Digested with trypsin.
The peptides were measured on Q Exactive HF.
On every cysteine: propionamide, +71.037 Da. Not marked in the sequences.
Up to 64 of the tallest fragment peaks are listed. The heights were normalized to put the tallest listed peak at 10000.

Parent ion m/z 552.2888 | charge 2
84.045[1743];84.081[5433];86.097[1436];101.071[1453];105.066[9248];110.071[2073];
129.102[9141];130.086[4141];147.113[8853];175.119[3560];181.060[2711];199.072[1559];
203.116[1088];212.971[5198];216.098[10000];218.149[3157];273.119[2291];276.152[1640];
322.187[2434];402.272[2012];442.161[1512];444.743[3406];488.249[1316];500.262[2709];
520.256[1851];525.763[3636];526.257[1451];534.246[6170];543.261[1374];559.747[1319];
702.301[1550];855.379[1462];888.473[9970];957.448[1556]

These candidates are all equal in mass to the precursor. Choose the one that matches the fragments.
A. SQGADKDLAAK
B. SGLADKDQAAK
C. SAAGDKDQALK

Candidate A, SQGADKDLAAK. Matched b and y ions: 9 for A, 3 for B and 2 for C.

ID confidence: confident
Peak identities: 216.10 [b2] | 888.47 [y9] | 129.10 [y1-H2O] | 147.11 [y1] | 84.08 [K-NH3 immonium] | 130.09 [y1-NH3] | 444.74 [y9^2] | 218.15 [y2] | 500.26 [y5-NH3] | 273.12 [b3] | 402.27 [y4] | 84.05 [Q-NH3 immonium] | 199.07 [b2-NH3] | 957.45 [b10] | 702.30 [b7] | 442.16 [b5-NH3] | 101.07 [Q immonium] | 86.10 [L/I immonium]